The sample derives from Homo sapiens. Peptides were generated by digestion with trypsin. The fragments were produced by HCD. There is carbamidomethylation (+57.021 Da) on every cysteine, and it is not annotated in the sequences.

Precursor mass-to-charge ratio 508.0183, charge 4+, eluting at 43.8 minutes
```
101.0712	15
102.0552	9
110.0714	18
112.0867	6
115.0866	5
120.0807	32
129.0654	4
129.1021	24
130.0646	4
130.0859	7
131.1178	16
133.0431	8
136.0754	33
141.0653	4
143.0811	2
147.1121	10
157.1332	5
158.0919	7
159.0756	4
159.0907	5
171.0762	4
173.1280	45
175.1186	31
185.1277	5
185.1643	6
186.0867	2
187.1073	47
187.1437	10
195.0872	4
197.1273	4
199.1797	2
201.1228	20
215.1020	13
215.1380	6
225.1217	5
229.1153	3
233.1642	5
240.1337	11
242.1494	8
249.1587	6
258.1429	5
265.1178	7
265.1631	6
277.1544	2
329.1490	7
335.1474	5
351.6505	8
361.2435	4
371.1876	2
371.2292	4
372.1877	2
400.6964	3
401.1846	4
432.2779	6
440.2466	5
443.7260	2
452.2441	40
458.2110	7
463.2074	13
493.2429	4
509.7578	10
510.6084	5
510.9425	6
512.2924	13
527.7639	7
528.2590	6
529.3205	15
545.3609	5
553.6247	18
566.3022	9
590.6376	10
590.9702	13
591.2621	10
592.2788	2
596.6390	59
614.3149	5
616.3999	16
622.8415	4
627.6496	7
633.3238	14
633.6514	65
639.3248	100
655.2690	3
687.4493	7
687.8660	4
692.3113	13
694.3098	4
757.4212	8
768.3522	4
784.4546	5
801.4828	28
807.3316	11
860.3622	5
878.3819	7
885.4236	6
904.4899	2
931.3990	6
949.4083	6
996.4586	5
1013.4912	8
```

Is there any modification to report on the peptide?
No, there is none to report.

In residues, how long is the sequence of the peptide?
Residue count: 16.

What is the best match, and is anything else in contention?
IQEERELIDCTLPTRR (99%)

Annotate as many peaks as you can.
101.0712 Q immonium, 102.0552 E immonium, 112.0867 R-NH3 immonium, 133.0431 C(cam) immonium, 158.0919 y1-NH3, 175.1186 y1, 225.1217 b2-NH3, 242.1494 b2, 265.1631 y4++, 371.1876 b3, 443.7260 y7-NH3++, 452.2441 y7++, 509.7578 y8++, 510.6084 y12+++, 510.9425 y12+++ M+1, 512.2924 y4-NH3, 529.3205 y4, 553.6247 y13+++, 566.3022 y9++, 596.6390 y14+++, 622.8415 y10++, 639.3248 y15+++, 768.3522 b6-NH3

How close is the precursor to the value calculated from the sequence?
Theoretical m/z 508.0178; mass error +0.9 ppm.

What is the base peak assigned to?
Assignment for m/z 639.3248: y15+++, i.e. the last 15 residues (QEERELIDCTLPTRR), charge 3+.

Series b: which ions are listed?
b2 and b3.

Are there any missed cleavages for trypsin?
2 left uncut: after R5 and R15.